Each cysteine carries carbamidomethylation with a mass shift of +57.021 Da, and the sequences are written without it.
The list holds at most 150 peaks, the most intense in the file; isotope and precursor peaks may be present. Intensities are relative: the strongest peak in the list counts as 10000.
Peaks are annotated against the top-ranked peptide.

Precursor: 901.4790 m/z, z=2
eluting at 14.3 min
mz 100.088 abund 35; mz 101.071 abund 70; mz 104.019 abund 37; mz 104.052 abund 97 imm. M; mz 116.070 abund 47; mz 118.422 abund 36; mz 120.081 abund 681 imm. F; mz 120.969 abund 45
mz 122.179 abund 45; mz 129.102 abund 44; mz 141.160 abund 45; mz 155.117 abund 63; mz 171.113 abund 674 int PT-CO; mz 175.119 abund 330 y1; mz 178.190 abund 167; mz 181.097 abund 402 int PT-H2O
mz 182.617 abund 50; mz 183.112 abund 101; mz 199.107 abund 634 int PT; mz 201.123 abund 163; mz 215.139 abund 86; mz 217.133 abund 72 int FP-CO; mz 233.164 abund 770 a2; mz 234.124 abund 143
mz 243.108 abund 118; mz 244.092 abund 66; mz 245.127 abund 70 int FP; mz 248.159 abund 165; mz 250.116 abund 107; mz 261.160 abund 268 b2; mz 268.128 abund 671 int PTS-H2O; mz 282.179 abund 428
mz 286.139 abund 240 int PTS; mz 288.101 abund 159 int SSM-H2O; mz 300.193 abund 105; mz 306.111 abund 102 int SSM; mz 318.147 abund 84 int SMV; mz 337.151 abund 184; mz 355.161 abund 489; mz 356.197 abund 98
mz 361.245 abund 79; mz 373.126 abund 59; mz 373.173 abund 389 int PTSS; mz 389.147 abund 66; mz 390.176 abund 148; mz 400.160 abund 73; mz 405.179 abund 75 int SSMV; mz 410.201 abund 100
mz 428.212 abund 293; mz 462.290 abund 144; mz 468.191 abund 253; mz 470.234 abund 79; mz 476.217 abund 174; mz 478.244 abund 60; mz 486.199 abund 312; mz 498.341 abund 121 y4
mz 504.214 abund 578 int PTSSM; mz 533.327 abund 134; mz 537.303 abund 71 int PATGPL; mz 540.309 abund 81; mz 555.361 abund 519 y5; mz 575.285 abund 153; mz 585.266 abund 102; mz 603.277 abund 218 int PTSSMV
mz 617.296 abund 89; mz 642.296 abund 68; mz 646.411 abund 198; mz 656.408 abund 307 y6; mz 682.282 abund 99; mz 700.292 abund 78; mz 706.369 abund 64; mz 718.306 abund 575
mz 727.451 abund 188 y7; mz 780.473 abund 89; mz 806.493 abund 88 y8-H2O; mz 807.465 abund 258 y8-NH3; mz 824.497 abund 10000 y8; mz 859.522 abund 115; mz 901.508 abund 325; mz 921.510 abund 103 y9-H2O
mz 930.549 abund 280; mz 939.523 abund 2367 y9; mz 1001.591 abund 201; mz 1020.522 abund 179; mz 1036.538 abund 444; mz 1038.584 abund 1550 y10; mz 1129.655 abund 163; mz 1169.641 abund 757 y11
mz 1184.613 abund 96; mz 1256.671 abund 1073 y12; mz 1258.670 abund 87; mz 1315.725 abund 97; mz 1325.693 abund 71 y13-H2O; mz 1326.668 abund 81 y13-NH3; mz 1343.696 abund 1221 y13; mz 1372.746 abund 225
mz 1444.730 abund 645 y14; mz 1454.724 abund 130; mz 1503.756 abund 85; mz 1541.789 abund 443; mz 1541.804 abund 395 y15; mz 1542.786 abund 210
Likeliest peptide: LFPTSSMVDPATGPLLR [0.99]
Mods: none | Cleavages seen: 13 of 16 | Stretches of unproven order: L1-F2, P14-L16

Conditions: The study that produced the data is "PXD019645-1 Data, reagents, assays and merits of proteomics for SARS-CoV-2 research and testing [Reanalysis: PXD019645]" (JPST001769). Protease: trypsin. Recorded on Orbitrap Fusion Lumos.